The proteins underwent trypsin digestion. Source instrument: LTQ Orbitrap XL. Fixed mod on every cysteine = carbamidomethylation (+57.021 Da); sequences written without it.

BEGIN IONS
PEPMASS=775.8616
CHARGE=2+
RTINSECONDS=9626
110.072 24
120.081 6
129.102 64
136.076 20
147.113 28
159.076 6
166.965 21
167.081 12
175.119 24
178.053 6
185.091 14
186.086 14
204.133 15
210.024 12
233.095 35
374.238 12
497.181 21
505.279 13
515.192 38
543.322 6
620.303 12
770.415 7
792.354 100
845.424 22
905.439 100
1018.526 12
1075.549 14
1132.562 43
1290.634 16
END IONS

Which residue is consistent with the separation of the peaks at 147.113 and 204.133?
The observed gap, 57.020, agrees with the residue mass of glycine (G), 57.021.

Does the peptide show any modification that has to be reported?
The answer is no.

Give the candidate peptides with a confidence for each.
EMGTGGILGDDMGLGK (confident, 99%)

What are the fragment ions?
129.102: y1-H2O+, 147.113: y1+, 159.076: GT internal, 204.133: y2+, 233.095: a2+, 374.238: y4+, 505.279: y5+, 515.192: b6-H2O+, 620.303: y6+, 792.354: y8+, 905.439: y9+, 1018.526: y10+, 1075.549: y11+, 1132.562: y12+, 1290.634: y14+

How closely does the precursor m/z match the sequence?
m/z calculated: 775.8631. Resulting error: -1.9 ppm.

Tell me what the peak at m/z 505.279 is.
What appears at m/z 505.279 is y5+, namely the last 5 residues (MGLGK), charge 1+.